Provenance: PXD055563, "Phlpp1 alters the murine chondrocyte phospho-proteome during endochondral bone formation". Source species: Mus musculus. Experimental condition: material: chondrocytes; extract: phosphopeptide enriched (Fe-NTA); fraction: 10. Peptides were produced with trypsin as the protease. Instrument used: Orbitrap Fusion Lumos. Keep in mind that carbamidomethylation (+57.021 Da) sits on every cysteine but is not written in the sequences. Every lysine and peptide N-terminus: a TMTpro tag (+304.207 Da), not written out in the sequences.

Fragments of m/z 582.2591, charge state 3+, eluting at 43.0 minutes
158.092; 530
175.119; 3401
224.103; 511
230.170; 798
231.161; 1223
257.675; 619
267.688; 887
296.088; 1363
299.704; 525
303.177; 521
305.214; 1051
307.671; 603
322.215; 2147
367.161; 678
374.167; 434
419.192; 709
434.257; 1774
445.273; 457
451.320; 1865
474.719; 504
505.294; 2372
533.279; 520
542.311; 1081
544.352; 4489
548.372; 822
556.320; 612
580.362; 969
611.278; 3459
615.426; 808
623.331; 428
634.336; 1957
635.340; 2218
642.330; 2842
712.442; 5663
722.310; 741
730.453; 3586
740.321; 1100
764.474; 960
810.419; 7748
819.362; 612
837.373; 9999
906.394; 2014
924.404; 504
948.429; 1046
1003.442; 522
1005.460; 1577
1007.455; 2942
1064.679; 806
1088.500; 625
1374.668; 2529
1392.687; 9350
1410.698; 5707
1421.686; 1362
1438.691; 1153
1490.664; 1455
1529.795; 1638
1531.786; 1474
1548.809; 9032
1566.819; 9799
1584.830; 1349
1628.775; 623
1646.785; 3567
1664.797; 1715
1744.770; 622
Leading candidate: RT(ph)VS(ph)PEGYSER (prob. 0.99)
Modifications: phosphorylation on T2 and phosphorylation on S4
Precursor error: -0.0 ppm
Explained intensity: 32%
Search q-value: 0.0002
Ion assignments:
158.092; 530 (y1-NH3)
175.119; 3401 (y1)
224.103; 511 (none)
230.170; 798 (none)
231.161; 1223 (b1++)
257.675; 619 (none)
267.688; 887 (none)
296.088; 1363 (none)
299.704; 525 (none)
303.177; 521 (none)
305.214; 1051 (cleaved tag)
307.671; 603 (none)
322.215; 2147 (b3-H3PO4++)
367.161; 678 (none)
374.167; 434 (y3-NH3)
419.192; 709 (y7++)
434.257; 1774 (none)
445.273; 457 (none)
451.320; 1865 (none)
474.719; 504 (none)
505.294; 2372 (none)
533.279; 520 (none)
542.311; 1081 (none)
544.352; 4489 (b2-H3PO4)
548.372; 822 (none)
556.320; 612 (none)
580.362; 969 (none)
611.278; 3459 (y5)
615.426; 808 (none)
623.331; 428 (none)
634.336; 1957 (none)
635.340; 2218 (none)
642.330; 2842 (b2)
712.442; 5663 (none)
722.310; 741 (y6-H2O)
730.453; 3586 (none)
740.321; 1100 (y6)
764.474; 960 (none)
810.419; 7748 (b4-H3PO4)
819.362; 612 (y7-H2O)
837.373; 9999 (y7)
906.394; 2014 (y8-H3PO4)
924.404; 504 (none)
948.429; 1046 (none)
1003.442; 522 (none)
1005.460; 1577 (none)
1007.455; 2942 (none)
1064.679; 806 (none)
1088.500; 625 (none)
1374.668; 2529 (none)
1392.687; 9350 (none)
1410.698; 5707 (none)
1421.686; 1362 (none)
1438.691; 1153 (none)
1490.664; 1455 (none)
1529.795; 1638 (none)
1531.786; 1474 (none)
1548.809; 9032 (none)
1566.819; 9799 (none)
1584.830; 1349 (none)
1628.775; 623 (none)
1646.785; 3567 (none)
1664.797; 1715 (none)
1744.770; 622 (precursor)